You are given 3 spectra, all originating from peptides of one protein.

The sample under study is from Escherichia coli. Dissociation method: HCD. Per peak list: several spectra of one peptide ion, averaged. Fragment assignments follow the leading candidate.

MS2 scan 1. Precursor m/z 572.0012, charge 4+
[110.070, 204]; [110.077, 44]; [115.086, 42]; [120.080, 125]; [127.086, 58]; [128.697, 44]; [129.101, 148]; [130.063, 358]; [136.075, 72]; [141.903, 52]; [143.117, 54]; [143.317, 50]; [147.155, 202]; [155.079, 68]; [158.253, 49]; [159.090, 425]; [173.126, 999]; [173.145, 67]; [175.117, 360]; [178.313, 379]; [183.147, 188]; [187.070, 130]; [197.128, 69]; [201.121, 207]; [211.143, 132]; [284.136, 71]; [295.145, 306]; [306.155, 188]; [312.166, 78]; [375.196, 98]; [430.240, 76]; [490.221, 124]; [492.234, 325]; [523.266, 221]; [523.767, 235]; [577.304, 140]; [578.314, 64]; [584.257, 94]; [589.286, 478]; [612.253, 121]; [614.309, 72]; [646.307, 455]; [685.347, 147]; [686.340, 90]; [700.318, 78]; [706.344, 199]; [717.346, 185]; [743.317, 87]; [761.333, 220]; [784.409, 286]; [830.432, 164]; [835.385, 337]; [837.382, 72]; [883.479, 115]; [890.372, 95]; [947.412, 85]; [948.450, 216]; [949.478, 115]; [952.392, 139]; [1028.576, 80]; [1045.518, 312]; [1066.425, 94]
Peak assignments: 175.117 [y1]; 306.155 [y2]; 492.234 [y3]; 589.286 [y4]; 295.145 [y4++]; 646.307 [y5]; 761.333 [y6]; 890.372 [y7]; 201.121 [b2]; 743.317 [y6-H2O]; 173.126 [a2]; 127.086 [int. GP-CO]; 155.079 [int. GP]; 187.070 [int. GE]; 284.136 [int. PW]; 110.070 [immonium H]; 159.090 [immonium W]
Best candidate: TVSNSWHPENWGEDGPWMR
Probability: 0.99
Other candidates: none in contention

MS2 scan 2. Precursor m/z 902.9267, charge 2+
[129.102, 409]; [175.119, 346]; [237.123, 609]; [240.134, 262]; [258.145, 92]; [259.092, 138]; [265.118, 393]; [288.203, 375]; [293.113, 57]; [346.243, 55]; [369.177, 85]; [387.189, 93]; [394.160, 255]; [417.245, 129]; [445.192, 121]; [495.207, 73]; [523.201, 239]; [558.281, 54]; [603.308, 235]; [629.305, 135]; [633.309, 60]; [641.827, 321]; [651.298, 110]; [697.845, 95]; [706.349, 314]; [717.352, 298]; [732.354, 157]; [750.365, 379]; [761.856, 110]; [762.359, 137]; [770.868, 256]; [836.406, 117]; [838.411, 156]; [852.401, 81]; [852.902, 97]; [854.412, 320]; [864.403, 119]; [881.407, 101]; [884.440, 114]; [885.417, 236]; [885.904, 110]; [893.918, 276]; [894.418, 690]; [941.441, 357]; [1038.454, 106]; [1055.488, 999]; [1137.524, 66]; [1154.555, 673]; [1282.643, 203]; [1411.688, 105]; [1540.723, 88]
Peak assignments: 175.119 [y1]; 288.203 [y2]; 417.245 [y3]; 603.308 [y5]; 717.352 [y6]; 854.412 [y7]; 941.441 [y8]; 1055.488 [y9]; 1154.555 [y10]; 1282.643 [y11]; 641.827 [y11++]; 1411.688 [y12]; 706.349 [y12++]; 1540.723 [y13]; 770.868 [y13++]; 852.401 [y14++]; 265.118 [b2]; 394.160 [b3]; 523.201 [b4]; 651.298 [b5]; 750.365 [b6]; 864.403 [b7]; 836.406 [y7-H2O]; 1038.454 [y9-NH3]; 1137.524 [y10-NH3]; 762.359 [y13-NH3++]; 732.354 [b6-H2O]; 237.123 [a2]; 495.207 [a4]; 893.918 [parent-H2O++]; 894.418 [parent-NH3++]; 240.134 [int. EK-H2O]; 258.145 [int. EK]; 259.092 [int. EE]; 293.113 [int. YE]; 369.177 [int. EEK-H2O]; 387.189 [int. EEK]; 852.902 [y14++ iso1]
Best candidate: TYEEKVNSHNGEELR
Probability: 0.99
Other candidates: none in contention

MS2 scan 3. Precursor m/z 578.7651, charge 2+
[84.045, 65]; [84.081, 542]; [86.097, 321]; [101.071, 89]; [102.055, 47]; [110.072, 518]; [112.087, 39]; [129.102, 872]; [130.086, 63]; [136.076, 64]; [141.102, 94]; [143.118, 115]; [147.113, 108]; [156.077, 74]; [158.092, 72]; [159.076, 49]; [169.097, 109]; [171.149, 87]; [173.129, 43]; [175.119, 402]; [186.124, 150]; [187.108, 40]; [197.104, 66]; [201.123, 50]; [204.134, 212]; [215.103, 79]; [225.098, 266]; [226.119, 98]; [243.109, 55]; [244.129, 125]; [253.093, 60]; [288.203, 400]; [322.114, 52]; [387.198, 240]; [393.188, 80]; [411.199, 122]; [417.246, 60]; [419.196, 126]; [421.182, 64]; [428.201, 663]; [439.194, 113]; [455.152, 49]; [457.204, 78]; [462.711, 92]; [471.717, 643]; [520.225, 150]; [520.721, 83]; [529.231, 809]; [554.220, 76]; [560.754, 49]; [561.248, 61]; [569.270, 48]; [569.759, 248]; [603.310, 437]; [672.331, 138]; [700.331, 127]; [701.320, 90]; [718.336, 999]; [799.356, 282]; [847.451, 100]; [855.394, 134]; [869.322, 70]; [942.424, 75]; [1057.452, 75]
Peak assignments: 175.119 [y1]; 288.203 [y2]; 417.246 [y3]; 603.310 [y5]; 718.336 [y6]; 855.394 [y7]; 428.201 [y7++]; 942.424 [y8]; 471.717 [y8++]; 1057.452 [y9]; 529.231 [y9++]; 215.103 [b2]; 439.194 [b4]; 554.220 [b5]; 869.322 [b8]; 158.092 [y1-NH3]; 700.331 [y6-H2O]; 419.196 [y7-H2O++]; 462.711 [y8-H2O++]; 520.225 [y9-H2O++]; 520.721 [y9-NH3++]; 421.182 [b4-H2O]; 187.108 [a2]; 411.199 [a4]; 569.759 [parent-H2O++]; 197.104 [int. SH-CO]; 225.098 [int. SH]; 253.093 [int. HN[Deamidated]]; 455.152 [int. N[Deamidated]SHN[Deamidated]]; 84.045 [immonium E-H2O]; 86.097 [immonium L/I]; 102.055 [immonium E]; 110.072 [immonium H]; 112.087 [immonium R-NH3]
Best candidate: VN[Deamidated]SHN[Deamidated]GEELR
Probability: 0.99
Other candidates: none in contention

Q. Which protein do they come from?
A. Phosphoribosylformylglycinamidine synthase (purL, P15254).

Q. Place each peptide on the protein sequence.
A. TYEEKVNSHNGEELR (391-405), VNSHNGEELR (396-405), TVSNSWHPENWGEDGPWMR (1267-1285).

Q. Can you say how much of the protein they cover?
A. 3% of the sequence (34 out of 1295 residues).